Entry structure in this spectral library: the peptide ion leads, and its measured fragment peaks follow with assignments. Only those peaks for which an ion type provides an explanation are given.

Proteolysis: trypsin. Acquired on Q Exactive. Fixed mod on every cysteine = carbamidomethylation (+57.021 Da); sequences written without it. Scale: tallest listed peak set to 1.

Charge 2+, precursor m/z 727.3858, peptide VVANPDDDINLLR
171.149 0.124 [a2]
175.119 0.119 [y1]
199.144 0.143 [b2]
270.181 0.038 [b3]
515.331 0.047 [y4]
628.415 0.096 [y5]
743.441 0.093 [y6]
858.468 0.133 [y7]
973.494 0.122 [y8]
1070.551 1.000 [y9]
1184.597 0.105 [y10]
1255.627 0.306 [y11]
Estimated confidence: firm

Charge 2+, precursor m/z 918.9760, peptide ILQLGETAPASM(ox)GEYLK
129.102 0.057 [y1-18]
130.086 0.036 [y1-17]
147.113 0.054 [y1]
187.072 0.064 [internal GE]
199.181 0.236 [a2]
214.155 0.081 [internal LQ-28]
227.176 0.221 [b2]
242.150 0.246 [internal LQ]
260.197 0.039 [y2]
299.173 0.038 [internal QLG]
300.156 0.053 [internal LGE]
337.224 0.038 [b3-18]
355.234 0.507 [b3]
423.260 0.070 [y3]
428.215 0.042 [internal QLGE]
589.230 0.113 [internal PASM(ox)GE]
609.323 0.149 [y5]
692.361 0.077 [y6-64]
756.360 0.041 [y6]
779.392 0.190 [y7-64]
843.391 0.159 [y7]
914.429 0.047 [y8]
947.484 1.000 [y9-64]
1011.482 0.991 [y9]
1018.524 0.280 [y10-64]
1082.518 0.307 [y10]
1119.568 0.262 [y11-64]
1183.568 0.223 [y11]
1248.611 0.092 [y12-64]
1305.636 0.640 [y13-64]
1312.606 0.070 [y12]
1369.631 0.444 [y13]
1418.721 0.313 [y14-64]
1482.723 0.214 [y14]
Estimated confidence: firm

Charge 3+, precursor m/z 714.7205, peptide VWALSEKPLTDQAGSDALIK
147.112 0.057 [y1]
157.134 0.038 [internal AL-28]
159.092 0.101 [immonium W]
185.129 0.060 [internal AL]
217.082 0.033 [internal SE]
254.150 0.029 [internal ALS-18]
258.124 0.060 [internal WA]
258.160 0.252 [a2]
260.197 0.076 [y2]
272.160 0.030 [internal ALS]
286.155 0.320 [b2]
345.176 0.034 [internal SEK]
357.192 0.160 [b3]
401.203 0.023 [internal ALSE]
427.219 0.036 [internal PLTD]
444.318 0.088 [y4]
703.398 0.207 [y7]
774.435 0.173 [y8]
884.481 0.028 [y9-18]
902.494 0.092 [y9]
920.490 0.061 [y18-17^2]
1017.522 0.079 [y10]
1118.571 0.110 [y11]
1231.652 0.041 [y12]
1310.690 0.092 [y13-18]
1328.705 1.000 [y13]
1672.874 0.103 [y16]
1785.957 0.074 [y17]
1856.997 0.215 [y18]
Estimated confidence: firm